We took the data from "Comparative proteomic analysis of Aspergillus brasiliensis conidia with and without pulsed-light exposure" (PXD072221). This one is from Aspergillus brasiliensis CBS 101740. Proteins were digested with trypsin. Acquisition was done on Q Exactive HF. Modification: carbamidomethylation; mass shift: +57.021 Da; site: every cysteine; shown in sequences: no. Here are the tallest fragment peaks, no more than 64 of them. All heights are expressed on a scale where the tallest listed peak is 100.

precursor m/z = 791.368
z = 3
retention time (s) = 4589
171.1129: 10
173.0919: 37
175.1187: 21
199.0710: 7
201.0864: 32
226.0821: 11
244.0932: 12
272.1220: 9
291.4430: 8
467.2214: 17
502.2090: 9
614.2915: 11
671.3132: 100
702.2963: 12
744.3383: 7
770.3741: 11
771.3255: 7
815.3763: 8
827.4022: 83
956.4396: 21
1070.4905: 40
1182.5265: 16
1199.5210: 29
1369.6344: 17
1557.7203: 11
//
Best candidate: AEASDDLLSTGIENEGVGFYER
Probability correct: 0.99
Formula: C101H154N26O40 | Theoretical neutral mass: 2371.0816 Da | Explained intensity: 93% | Backbone bonds with an ion: 14 of 21 | From protein: Nephrocystin 3-like N-terminal domain-containing protein (ASPBRDRAFT_211648, A0A1L9U3L0) | Location: 2033-2054 | Taxon: Aspergillus brasiliensis | Neutral mass: 2371.082 Da
Peak identities:
171.11 GI internal
173.09 a_2
175.12 y_1
201.09 b_2
226.08 EN-H2O internal
244.09 EN internal
272.12 b_3
467.22 y_3
614.29 y_4
671.31 y_5
702.30 b_7
770.37 y_6
815.38 b_8
827.40 y_7
956.44 y_8
1070.49 y_9
1182.53 y_10-NH3
1199.52 y_10
1369.63 y_12
1557.72 y_14